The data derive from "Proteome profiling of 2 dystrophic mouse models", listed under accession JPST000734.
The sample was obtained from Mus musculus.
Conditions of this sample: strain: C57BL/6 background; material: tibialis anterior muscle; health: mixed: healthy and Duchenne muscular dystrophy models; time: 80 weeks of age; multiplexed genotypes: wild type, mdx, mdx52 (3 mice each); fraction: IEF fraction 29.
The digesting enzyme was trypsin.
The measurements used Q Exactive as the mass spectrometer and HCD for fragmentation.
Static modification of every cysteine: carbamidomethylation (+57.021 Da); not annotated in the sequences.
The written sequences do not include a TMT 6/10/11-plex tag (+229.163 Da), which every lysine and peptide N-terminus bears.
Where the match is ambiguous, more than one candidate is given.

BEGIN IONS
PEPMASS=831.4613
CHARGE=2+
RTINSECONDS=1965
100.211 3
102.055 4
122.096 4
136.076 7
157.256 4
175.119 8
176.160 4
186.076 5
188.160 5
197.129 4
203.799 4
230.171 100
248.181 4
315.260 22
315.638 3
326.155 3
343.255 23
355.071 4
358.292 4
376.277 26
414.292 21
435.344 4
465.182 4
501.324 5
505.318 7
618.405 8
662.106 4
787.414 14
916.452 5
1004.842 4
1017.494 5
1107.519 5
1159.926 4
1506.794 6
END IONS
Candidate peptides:
1. IASNGDEQLEK | 99%
Modifications: only the fixed ones
Cleavages seen: 8 of 10
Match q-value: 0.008
Organism: Mus musculus
Precursor neutral mass: 1660.908 Da
Peak assignments: y1+ (376.28), y2+ (505.32), y3+ (618.41), b1+ (343.26), b2+ (414.29), b3+ (501.32), b6+ (787.41), b7+ (916.45), a1+ (315.26), imm E (102.06), whole tag (230.17)